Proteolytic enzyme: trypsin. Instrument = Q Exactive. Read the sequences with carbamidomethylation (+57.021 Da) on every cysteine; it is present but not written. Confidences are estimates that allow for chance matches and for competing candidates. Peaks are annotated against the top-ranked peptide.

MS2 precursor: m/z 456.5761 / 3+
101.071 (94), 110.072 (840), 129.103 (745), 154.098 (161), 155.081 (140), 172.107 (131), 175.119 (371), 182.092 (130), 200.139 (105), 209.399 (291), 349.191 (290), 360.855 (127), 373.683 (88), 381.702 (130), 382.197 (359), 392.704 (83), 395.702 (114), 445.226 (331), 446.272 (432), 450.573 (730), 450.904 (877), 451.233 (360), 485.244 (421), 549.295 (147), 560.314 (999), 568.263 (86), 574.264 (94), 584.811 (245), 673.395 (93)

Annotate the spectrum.
| m/z | ion |
|---|---|
| 101.07 | a1 |
| 110.07 | imm(H) |
| 172.11 | a2 |
| 175.12 | y1 |
| 182.09 | b2-H2O |
| 200.14 | internal AK |
| 349.19 | y6++ |
| 392.70 | y7++ |
| 395.70 | b8-H2O++ |
| 446.27 | y4 |
| 450.57 | precursor-H2O+++ |
| 450.90 | precursor-NH3+++ |
| 485.24 | y9++ |
| 549.30 | y10++ |
| 560.31 | y5 |
| 584.81 | y11++ |

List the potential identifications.
QAAKANSHNSALR
P(correct): 0.99

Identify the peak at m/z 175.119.
m/z 175.119 = y1; the last residue (R), charge 1+.

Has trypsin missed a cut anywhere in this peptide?
1; cleavage was missed after K4.

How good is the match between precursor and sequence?
Error -0.1 ppm vs. calculated m/z 456.5761.

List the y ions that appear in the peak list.
y1, y4, y5, y6, y7, y9, y10 and y11.